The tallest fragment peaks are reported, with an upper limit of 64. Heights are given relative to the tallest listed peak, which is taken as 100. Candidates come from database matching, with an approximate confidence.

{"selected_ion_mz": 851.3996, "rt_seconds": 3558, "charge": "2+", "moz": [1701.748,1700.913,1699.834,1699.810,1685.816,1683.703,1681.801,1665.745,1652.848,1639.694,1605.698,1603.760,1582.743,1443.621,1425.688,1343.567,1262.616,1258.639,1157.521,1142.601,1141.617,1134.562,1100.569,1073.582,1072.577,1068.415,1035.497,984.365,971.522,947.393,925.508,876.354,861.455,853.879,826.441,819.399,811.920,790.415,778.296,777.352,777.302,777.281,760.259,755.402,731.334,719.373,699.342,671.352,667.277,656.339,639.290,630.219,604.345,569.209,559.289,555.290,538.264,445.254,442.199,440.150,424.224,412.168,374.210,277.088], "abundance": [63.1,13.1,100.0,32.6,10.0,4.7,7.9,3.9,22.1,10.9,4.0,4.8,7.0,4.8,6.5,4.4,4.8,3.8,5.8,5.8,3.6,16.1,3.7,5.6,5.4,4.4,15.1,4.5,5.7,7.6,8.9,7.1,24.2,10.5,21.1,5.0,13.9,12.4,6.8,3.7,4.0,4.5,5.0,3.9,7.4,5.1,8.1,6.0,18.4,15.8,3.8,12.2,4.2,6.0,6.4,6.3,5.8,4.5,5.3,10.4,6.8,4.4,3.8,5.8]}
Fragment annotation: 277.088 b2, 440.150 b3, 604.345 y5, 667.277 b5, 719.373 y6, 790.415 y7, 861.455 y8, 1035.497 y9, 1134.562 y10, 1262.616 y11, 1425.688 y12
Assignment: M[Oxidation]EYQVC[Propionamide]AADMNVLK
Confidence: 0.90
Mods: oxidation on M1 and propionamide on C6
Elemental formula: C71H116N18O24S3
Mass error: +16.1 ppm
Matched intensity: 18%
Cleavages seen: 8 of 13
Species: Homo sapiens
Observed mass: 1700.785 Da
Stretches of unproven order: M1-E2, M10-K14

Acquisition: The sample was prepared from Homo sapiens. Recorded for this sample: material: cerebral cortex; clinical group: chronic traumatic encephalopathy; extract: sarkosyl-insoluble fraction. The proteins underwent trypsin digestion. Recorded on timsTOF Pro.